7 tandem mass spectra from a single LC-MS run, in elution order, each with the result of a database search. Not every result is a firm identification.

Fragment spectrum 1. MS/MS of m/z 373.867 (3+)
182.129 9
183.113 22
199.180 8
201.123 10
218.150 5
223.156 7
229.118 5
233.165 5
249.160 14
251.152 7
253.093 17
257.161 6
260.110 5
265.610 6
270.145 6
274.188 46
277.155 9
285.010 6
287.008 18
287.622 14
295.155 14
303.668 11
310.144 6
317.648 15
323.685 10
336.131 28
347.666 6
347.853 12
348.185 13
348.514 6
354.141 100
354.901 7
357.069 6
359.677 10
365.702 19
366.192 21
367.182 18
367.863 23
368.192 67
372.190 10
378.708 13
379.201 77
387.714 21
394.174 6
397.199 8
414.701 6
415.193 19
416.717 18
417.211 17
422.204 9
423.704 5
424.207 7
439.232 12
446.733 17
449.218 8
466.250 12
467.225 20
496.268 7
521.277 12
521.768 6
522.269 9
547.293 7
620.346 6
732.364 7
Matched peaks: 257.161 is y(2)-NH3 | 274.188 is y(2) | 347.666 is y(6) 2+ | 367.863 is precursor-H2O 3+ | 368.192 is precursor-NH3 3+ | 397.199 is y(7) 2+ | 446.733 is y(8) 2+ | 496.268 is y(9) 2+
Putative peptide: QVVVGLPDVR with a calcium ion in place of two protons (+37.947 Da); the site is not settled [0.45]

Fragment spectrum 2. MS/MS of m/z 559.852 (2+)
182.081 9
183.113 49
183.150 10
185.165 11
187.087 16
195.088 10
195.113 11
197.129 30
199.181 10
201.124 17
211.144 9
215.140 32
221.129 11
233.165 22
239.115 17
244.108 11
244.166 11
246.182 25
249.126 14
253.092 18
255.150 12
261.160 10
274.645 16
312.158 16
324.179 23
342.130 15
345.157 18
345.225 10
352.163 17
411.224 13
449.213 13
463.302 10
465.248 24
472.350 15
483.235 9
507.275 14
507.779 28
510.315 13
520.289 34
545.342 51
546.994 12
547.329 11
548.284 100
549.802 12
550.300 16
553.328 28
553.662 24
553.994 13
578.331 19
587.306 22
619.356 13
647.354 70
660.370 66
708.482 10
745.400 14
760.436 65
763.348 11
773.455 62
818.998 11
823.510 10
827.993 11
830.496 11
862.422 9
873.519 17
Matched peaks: 183.113 is b(2) | 246.182 is y(2) | 274.645 is b(5) 2+ | 324.179 is b(6) 2+ | 352.163 is DHV internal | 411.224 is b(4) | 463.302 is HVLL internal | 465.248 is LDHV internal | 472.350 is y(4) | 520.289 is a(5) | 548.284 is b(5) | 619.356 is a(6) | 647.354 is b(6) | 708.482 is y(6) | 760.436 is b(7) | 823.510 is y(7) | 873.519 is b(8)
Putative peptide: [+26.0157]-VGLDHVLLVK [0.55]

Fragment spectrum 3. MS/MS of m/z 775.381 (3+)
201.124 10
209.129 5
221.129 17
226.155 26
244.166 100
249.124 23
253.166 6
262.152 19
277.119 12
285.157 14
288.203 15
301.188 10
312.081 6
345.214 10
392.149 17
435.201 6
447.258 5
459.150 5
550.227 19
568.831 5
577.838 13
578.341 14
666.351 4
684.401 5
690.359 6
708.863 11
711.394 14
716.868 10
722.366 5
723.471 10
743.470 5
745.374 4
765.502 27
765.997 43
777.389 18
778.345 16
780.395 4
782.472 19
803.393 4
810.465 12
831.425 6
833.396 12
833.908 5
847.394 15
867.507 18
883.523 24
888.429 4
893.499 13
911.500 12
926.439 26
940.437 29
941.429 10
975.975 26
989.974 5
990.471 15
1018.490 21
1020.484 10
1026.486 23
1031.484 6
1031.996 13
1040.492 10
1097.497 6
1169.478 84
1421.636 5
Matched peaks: 226.155 is y(2)-H2O | 244.166 is y(2) | 249.124 is a(2) | 277.119 is b(2) | 345.214 is y(3) | 392.149 is b(3) | 435.201 is DRY internal | 550.227 is DDRY internal | 568.831 is y(10)-H2O 2+ | 577.838 is y(10) 2+ | 578.341 is y(10) 2+ isotope | 847.394 is b(14) 2+ | 940.437 is b(15) 2+ | 989.974 is b(16) 2+ | 990.471 is b(16) 2+ isotope | 1031.484 is b(17)-H2O 2+ | 1040.492 is b(17) 2+ | 1169.478 is b(9) | 1421.636 is b(11)-NH3
Putative peptide: FEDLDDRYDLRPSAWVTPK isolated at M+1 [0.40]

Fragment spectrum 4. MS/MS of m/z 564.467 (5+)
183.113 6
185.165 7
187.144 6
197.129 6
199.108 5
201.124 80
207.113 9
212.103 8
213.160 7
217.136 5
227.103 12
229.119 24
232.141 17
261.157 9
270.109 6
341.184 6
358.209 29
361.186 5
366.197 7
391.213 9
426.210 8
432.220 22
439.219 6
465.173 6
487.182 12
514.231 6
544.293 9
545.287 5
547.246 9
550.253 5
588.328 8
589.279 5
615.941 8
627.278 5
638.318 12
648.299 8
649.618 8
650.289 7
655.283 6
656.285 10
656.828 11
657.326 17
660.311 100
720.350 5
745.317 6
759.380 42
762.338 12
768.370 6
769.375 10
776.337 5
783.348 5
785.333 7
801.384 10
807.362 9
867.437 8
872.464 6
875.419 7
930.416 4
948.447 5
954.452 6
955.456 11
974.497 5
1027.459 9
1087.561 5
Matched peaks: 207.113 is a(2) | 232.141 is y(2) | 270.109 is PGD internal | 361.186 is y(3) | 391.213 is b(3) | 426.210 is RPGD internal | 432.220 is y(4) | 545.287 is b(5) | 547.246 is y(5) | 638.318 is b(12)-NH3 2+ | 648.299 is y(6) | 660.311 is b(6) | 745.317 is y(7)-NH3 | 759.380 is b(7) | 762.338 is y(7) | 807.362 is y(15) 2+ | 872.464 is b(8) | 875.419 is y(8) | 974.497 is y(9)
Putative peptide: AYRPGDVLTTMSGQTVEVLNTDAEGR and a calcium ion in place of two protons (+37.947 Da), position not fixed by the fragments [0.90]

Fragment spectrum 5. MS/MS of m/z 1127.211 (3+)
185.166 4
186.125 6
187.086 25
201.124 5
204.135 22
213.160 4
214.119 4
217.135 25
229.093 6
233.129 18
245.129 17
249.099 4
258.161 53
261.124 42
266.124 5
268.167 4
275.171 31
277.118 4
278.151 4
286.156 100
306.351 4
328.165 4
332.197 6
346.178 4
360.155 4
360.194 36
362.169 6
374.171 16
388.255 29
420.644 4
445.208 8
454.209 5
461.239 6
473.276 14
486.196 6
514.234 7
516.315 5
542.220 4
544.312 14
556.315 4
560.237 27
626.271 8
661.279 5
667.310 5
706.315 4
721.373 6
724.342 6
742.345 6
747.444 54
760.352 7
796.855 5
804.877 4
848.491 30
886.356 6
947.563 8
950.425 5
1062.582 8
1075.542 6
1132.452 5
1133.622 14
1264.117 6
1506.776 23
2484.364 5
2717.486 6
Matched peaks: 185.166 is VI-CO internal | 186.125 is y(2)-H2O | 201.124 is VT internal | 204.135 is y(2) | 213.160 is VI internal | 214.119 is VN internal | 217.135 is PF-CO internal | 229.093 is NN internal | 233.129 is PY-CO internal | 245.129 is PF internal | 258.161 is a(2) | 261.124 is PY internal | 266.124 is HQ internal | 275.171 is y(3) | 277.118 is FE internal | 286.156 is b(2) | 328.165 is VNN internal | 346.178 is TPF internal | 360.194 is PYV internal | 362.169 is YTP internal | 374.171 is PFE internal | 388.255 is y(4) | 445.208 is PFEA internal | 461.239 is VTPY internal | 473.276 is PYVI internal | 486.196 is NNQE internal | 544.312 is PYVIA internal | 560.237 is PFEAD internal | 724.342 is b(6)-NH3 | 747.444 is y(7) | 804.877 is b(14) 2+ | 848.491 is y(8) | 947.563 is y(9) | 1062.582 is y(10) | 1075.542 is y(20) 2+ | 1133.622 is y(11) | 1506.776 is y(14)
Putative peptide: VWVNNQEVMEHQGGYTPFEADVTPYVIAGK isolated at M+1 [0.85]
Intensity explained: 81%

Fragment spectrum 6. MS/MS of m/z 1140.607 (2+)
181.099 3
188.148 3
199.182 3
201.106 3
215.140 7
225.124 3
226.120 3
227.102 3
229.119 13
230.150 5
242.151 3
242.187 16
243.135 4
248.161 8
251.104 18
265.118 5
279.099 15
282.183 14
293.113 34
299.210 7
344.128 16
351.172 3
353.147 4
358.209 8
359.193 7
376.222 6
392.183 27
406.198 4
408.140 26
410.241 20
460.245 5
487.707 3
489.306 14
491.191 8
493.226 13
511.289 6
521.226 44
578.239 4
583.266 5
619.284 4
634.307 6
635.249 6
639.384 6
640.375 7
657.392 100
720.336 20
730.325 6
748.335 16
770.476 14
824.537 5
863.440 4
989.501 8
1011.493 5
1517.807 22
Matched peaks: 215.140 is EL-CO internal | 225.124 is EL-H2O internal | 229.119 is b(2) | 230.150 is y(2)-H2O | 242.151 is LQ internal | 242.187 is LK internal | 243.135 is EL internal | 248.161 is y(2) | 251.104 is DY-CO internal | 265.118 is YE-CO internal | 279.099 is DY internal | 282.183 is IPA internal | 293.113 is YE internal | 344.128 is PMD internal | 358.209 is y(3)-H2O | 359.193 is y(3)-NH3 | 376.222 is y(3) | 392.183 is b(3) | 406.198 is YEL internal | 408.140 is DYE internal | 410.241 is PALQ internal | 489.306 is y(4) | 511.289 is PALQT internal | 521.226 is b(4) | 634.307 is b(5) | 635.249 is PMDFSG internal | 639.384 is y(6)-H2O | 640.375 is y(6)-NH3 | 657.392 is y(6) | 770.476 is y(7) | 1517.807 is y(14)
Putative peptide: LDYELKPMDFSGIIPALQTK isolated at M+1 [0.99]
Intensity explained: 78%

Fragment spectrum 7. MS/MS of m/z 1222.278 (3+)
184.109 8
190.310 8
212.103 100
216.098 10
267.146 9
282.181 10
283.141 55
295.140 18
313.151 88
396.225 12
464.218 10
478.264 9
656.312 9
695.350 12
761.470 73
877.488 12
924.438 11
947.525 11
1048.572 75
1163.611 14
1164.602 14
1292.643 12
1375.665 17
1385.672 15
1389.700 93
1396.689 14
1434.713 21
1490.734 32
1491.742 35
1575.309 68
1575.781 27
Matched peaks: -
Putative peptide: no reliable match

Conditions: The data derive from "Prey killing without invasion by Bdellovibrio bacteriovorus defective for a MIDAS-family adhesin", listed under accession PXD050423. Proteomics of empty E. coli prey bdelloplasts left after predation by a Bdellovibrio bacteriovorus mutant lacking the MIDAS adhesin gene bd0875. The aim was to show that predator proteins secreted during failed invasion remain in the dead prey. A single enriched sample was analysed. Sample conditions: organism: Escherichia coli prey with Bdellovibrio bacteriovorus predator; strain: B. bacteriovorus HD100 Δbd0875 on E. coli S17-1; material: empty bdelloplasts enriched by Percoll gradient; genotype: predator deletion of bd0875 (MIDAS adhesin). Protein cleavage by trypsin. Fragmentation: HCD; instrument: Q Exactive.